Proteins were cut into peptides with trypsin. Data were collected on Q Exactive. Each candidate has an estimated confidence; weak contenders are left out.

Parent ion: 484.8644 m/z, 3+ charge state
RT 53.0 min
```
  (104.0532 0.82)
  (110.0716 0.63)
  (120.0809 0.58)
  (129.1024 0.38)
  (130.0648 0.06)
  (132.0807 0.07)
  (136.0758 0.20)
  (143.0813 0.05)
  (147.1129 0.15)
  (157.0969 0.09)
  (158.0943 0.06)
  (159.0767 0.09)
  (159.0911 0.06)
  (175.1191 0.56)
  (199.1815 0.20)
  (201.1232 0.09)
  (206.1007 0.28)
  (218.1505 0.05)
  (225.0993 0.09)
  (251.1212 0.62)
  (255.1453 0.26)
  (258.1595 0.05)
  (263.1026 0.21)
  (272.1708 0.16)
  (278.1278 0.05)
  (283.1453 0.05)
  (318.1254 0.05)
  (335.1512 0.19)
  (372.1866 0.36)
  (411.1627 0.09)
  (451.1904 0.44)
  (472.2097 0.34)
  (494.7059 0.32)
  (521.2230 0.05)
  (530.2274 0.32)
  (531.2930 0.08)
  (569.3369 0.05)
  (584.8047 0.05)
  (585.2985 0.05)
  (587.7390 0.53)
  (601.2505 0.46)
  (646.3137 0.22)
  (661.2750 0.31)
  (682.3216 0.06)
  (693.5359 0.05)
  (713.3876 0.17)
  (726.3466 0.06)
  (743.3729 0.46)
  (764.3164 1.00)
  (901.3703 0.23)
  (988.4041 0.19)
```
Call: MFDASHYEHC[Carbamidomethyl]R, 99%
Molecular formula: C61H85N19O19S2
Calculated mass: 1451.5711 Da
Mass error: +0.2 ppm
Share of listed intensity explained: 70%
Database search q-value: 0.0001
From protein: Delta(24)-sterol reductase (SHCRBa_119_B13_F_300, A0A059Q183)
Location: 509-519
Measured neutral mass: 1451.571 Da
Residues the ladder does not order: none
Marked peaks:
```
  (104.0532 0.82) <immonium M>
  (110.0716 0.63) <immonium H>
  (120.0809 0.58) <immonium F>
  (129.1024 0.38) <?>
  (130.0648 0.06) <?>
  (132.0807 0.07) <?>
  (136.0758 0.20) <immonium Y>
  (143.0813 0.05) <?>
  (147.1129 0.15) <?>
  (157.0969 0.09) <?>
  (158.0943 0.06) <y1-NH3>
  (159.0767 0.09) <int AS>
  (159.0911 0.06) <?>
  (175.1191 0.56) <y1>
  (199.1815 0.20) <?>
  (201.1232 0.09) <?>
  (206.1007 0.28) <?>
  (218.1505 0.05) <?>
  (225.0993 0.09) <int SH>
  (251.1212 0.62) <a2>
  (255.1453 0.26) <?>
  (258.1595 0.05) <?>
  (263.1026 0.21) <int FD>
  (272.1708 0.16) <?>
  (278.1278 0.05) <?>
  (283.1453 0.05) <?>
  (318.1254 0.05) <y2-NH3>
  (335.1512 0.19) <y2>
  (372.1866 0.36) <?>
  (411.1627 0.09) <int DASH>
  (451.1904 0.44) <y6^2+>
  (472.2097 0.34) <y3>
  (494.7059 0.32) <y7^2+>
  (521.2230 0.05) <y8-H2O^2+>
  (530.2274 0.32) <y8^2+>
  (531.2930 0.08) <?>
  (569.3369 0.05) <?>
  (584.8047 0.05) <?>
  (585.2985 0.05) <?>
  (587.7390 0.53) <y9^2+>
  (601.2505 0.46) <y4>
  (646.3137 0.22) <?>
  (661.2750 0.31) <y10^2+>
  (682.3216 0.06) <?>
  (693.5359 0.05) <?>
  (713.3876 0.17) <?>
  (726.3466 0.06) <?>
  (743.3729 0.46) <?>
  (764.3164 1.00) <y5>
  (901.3703 0.23) <y6>
  (988.4041 0.19) <y7>
```